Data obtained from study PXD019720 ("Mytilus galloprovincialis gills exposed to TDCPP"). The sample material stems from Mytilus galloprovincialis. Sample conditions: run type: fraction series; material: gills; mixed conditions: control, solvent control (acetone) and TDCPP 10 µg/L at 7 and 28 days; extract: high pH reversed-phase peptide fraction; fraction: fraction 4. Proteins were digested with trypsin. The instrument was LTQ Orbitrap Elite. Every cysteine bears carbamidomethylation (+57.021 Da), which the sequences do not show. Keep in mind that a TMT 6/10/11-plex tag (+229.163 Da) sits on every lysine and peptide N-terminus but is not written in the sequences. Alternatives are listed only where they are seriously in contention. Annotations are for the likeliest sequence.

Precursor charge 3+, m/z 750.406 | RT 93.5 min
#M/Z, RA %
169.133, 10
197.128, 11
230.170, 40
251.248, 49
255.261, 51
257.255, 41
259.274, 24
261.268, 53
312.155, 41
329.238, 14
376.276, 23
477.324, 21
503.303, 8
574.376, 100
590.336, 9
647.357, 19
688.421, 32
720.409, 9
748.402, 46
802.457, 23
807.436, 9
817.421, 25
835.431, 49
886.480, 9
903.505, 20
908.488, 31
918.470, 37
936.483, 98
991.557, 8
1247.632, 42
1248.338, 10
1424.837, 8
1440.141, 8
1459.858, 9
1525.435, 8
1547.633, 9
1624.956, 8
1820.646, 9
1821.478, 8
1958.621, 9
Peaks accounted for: y1 +K (376.276) | y2 +T (477.324) | y3 +P (574.376) | y4 +N (688.421) | y5 +N (802.457) | y6 +T (903.505) | b1 +V (329.238) | b3 +SS (503.303) | b4 +S (590.336) | b5 +G (647.357) | b6 +T (748.402) | b7 +S (835.431) | b8 +T (936.483) | b11 +PVD (1247.632) | y6-NH3 (886.480) | b7-H2O (817.421) | b8-H2O (918.470) | a6 (720.409) | a7 (807.436) | a8 (908.488) | int(PV-CO) (169.133) | int(PV) (197.128) | int(PVD) (312.155) | cleaved tag (230.170)
Peptide call: VSSSGTSTPVDVTNNPTK
Assignment confidence: 99%
Modifications: only the fixed ones; Molecular formula: C89[13C]8H163N23[15N]2O35; Explained intensity: 70%; Backbone bonds with an ion: 14 of 17